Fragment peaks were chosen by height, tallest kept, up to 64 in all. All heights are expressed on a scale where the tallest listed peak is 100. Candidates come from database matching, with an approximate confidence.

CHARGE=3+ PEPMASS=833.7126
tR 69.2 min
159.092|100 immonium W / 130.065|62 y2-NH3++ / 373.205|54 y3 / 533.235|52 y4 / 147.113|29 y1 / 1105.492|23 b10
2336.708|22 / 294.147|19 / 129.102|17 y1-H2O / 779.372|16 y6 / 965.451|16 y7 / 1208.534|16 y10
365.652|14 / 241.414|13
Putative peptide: DSFRPSAGWTWAGDWFVC[Carbamidomethyl]PEK
Match probability: 0.90
Molecular formula: C116H155N29O32S
Mass error: +1.8 ppm
Explained intensity: 85%
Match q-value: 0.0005
Source protein: Dysferlin (DYSF, O75923)

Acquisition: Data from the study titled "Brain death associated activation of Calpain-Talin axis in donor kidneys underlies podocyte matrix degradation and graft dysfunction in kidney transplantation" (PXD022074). Sample from Homo sapiens. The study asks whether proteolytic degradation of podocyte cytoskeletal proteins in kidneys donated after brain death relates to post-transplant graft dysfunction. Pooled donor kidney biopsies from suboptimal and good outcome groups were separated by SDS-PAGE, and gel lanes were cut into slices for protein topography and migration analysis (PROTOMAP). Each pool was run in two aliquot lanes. Sample details: run type: fraction series; material: kidney cortex biopsy, pooled; fraction: gel slice 05. Peptides were generated by digestion with trypsin. The spectra were recorded on Q Exactive HF.